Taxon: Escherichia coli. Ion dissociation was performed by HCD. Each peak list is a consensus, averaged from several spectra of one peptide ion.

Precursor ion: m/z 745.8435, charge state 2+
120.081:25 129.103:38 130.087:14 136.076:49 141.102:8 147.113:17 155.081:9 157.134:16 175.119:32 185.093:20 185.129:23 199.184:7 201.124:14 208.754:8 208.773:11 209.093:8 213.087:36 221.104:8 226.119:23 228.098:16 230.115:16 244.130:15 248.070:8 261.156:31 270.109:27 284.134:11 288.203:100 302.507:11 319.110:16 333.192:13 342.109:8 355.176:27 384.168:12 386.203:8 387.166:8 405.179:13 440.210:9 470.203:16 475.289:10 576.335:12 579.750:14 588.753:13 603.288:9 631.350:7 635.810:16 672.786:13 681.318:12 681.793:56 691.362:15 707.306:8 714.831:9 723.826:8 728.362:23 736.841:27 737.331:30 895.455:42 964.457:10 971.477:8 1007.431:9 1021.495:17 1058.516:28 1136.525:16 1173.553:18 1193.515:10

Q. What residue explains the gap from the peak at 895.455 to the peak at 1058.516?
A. Measured gap 163.061 versus residue mass 163.063: a match to tyrosine (Y).

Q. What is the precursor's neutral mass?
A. Subtract 1.00728 from the m/z and multiply the result by 2: 1489.672 Da.

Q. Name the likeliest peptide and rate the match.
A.
1. YGPDYGFDTTINK (prob. 99%)

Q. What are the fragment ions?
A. y1 = 147.113 | y2 = 261.156 | y4 = 475.289 | y5 = 576.335 | y6 = 691.362 | y8 = 895.455 | y9 = 1058.516 | y10 = 1173.553 | y11++ = 635.810 | y1-H2O = 129.103 | y1-NH3 = 130.087 | y2-NH3 = 244.130 | precursor-H2O++ = 736.841 | precursor-NH3++ = 737.331 | int(GPD) = 270.109 | F immonium = 120.081 | Y immonium = 136.076

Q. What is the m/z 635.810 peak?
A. m/z 635.810: y11++, the last 11 residues (PDYGFDTTINK), charge 2+.

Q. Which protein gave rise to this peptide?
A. Glutathione reductase (gor, P06715), residues 66 to 78.

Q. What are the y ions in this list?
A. y1, y2, y4, y5, y6, y8, y9, y10 and y11.